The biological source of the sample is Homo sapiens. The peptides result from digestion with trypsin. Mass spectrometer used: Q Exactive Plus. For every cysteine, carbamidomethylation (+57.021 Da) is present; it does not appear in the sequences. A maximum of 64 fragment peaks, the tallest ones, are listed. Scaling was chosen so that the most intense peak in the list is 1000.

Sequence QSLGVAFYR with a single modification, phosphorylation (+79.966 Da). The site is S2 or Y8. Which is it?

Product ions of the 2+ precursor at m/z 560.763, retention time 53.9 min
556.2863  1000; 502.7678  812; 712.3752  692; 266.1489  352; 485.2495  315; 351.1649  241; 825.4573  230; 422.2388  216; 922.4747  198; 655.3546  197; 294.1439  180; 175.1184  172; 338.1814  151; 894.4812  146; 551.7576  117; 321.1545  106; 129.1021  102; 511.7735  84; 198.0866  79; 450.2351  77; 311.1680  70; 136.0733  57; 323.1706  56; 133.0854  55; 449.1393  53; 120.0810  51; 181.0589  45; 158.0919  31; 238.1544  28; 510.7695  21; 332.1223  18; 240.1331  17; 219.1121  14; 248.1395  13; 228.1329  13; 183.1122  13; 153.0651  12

The peptide is QS(ph)LGVAFYR; the site is S2. Modification at S2 explains y3 at 485.2495, y4 at 556.2863 and y6 at 712.3752; modification at Y8 does not.

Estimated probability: 0.99
Marked peaks:
175.1184,y1
338.1814,y2
485.2495,y3
556.2863,y4
655.3546,y5
712.3752,y6
825.4573,y7
158.0919,y1-NH3
321.1545,y2-NH3
894.4812,y8-H3PO4
198.0866,b2-H3PO4
311.1680,b3-H3PO4
449.1393,b4-NH3
511.7735,precursor-H3PO4(2+)
551.7576,precursor-H2O(2+)
219.1121,internal AF
228.1329,internal GVA
120.0810,imm F
136.0733,imm Y